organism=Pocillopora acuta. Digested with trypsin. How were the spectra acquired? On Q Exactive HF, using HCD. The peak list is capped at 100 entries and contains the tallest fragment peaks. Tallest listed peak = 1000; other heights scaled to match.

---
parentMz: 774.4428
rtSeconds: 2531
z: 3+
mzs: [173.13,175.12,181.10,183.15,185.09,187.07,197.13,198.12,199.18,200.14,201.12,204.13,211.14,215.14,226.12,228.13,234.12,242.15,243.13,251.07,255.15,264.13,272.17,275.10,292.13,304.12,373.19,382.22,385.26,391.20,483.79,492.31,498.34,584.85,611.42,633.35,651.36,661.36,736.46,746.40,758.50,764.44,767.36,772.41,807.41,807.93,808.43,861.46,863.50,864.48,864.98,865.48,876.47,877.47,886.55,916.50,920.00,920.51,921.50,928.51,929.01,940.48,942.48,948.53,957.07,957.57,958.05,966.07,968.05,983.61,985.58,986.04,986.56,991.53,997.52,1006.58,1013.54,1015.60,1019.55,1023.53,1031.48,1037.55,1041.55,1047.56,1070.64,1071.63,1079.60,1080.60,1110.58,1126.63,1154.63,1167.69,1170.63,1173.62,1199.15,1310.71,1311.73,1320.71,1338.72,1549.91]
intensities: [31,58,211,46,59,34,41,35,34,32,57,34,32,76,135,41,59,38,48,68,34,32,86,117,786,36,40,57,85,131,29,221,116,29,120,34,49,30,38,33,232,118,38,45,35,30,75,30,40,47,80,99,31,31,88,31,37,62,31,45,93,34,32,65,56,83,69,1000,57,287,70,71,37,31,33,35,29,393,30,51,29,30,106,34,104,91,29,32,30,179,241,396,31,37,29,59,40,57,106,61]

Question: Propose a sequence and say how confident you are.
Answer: YQVPQRPATLPSPQFLILPR, probability 99%

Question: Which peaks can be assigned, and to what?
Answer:
mz,ion
966.07,y17^2
292.13,b2
1167.69,y10
1015.60,y18^2
983.61,y8
1154.63,b10
758.50,y6
492.31,y8^2
1126.63,a10
226.12,int. PQ
391.20,b3
611.42,y5
275.10,b2-NH3
498.34,y4
1041.55,b9
1338.72,b12
1070.64,y9
886.55,y7
272.17,y2
385.26,y3
957.57,y17-H2O^2+i
215.14,int. TL
1549.91,y14
185.09,int. PS
175.12,y1
1320.71,b12-H2O
382.22,int. PQR
957.07,y17-H2O^2
1023.53,b9-H2O
651.36,int. PQRPAT
183.15,int. LP-CO
772.41,b6
228.13,int. QV
197.13,int. VP
373.19,b3-H2O
198.12,int. PQ-CO
255.15,y2-NH3
200.14,int. QV-CO
264.13,a2
211.14,int. LP
661.36,b12-NH3^2
483.79,y8-NH3^2

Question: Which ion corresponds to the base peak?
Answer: The ion y17^2 accounts for m/z 966.07: the last 17 residues (PQRPATLPSPQFLILPR), charge 2+.

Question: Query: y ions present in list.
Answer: y1, y2, y3, y4, y5, y6, y7, y8, y9, y10, y14, y17 and y18.

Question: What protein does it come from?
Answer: C-type lectin domain-containing protein (pdam_00008398, A0A3M6TB19, Pocillopora damicornis), residues 588 to 607 (other genes whose proteins hold it: 1).

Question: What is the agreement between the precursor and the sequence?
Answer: Using the theoretical m/z of 774.4425, one obtains an error of +0.4 ppm.